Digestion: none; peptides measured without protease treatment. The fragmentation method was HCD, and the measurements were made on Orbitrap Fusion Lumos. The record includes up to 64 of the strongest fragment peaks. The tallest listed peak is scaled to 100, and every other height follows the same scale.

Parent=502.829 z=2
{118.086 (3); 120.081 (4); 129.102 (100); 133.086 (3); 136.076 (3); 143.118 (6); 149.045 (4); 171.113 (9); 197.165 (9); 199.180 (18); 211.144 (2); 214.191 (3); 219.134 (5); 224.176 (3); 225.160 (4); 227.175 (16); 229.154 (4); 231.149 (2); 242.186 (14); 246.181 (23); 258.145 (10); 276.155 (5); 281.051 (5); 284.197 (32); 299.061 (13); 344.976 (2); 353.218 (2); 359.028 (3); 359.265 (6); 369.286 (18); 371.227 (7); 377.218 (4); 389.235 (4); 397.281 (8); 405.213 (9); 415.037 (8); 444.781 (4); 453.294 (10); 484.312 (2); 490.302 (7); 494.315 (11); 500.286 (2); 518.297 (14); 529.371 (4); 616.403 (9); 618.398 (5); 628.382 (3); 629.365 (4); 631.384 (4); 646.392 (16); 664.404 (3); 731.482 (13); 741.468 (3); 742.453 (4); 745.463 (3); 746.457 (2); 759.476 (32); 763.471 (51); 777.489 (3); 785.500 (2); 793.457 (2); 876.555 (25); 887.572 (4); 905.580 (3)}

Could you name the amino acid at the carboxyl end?
Residue: valine (V).

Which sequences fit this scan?
KIFSGLLKV
ID confidence: 0.99

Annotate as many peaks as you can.
118.086 is y1; 120.081 is immonium F; 214.191 is a2; 224.176 is b2-18; 225.160 is b2-17; 229.154 is y2-17; 242.186 is b2; 246.181 is y2; 258.145 is int(SGL); 284.197 is int(GLL); 359.265 is y3; 371.227 is int(SGLL); 405.213 is int(IFSG); 494.315 is prec-17^2+; 529.371 is y5; 616.403 is y6; 618.398 is a6; 628.382 is b6-18; 629.365 is b6-17; 646.392 is b6; 731.482 is a7; 741.468 is b7-18; 742.453 is b7-17; 745.463 is y7-18; 759.476 is b7; 763.471 is y7; 876.555 is y8; 887.572 is b8

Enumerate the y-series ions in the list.
y1, y2, y3, y5, y6, y7 and y8.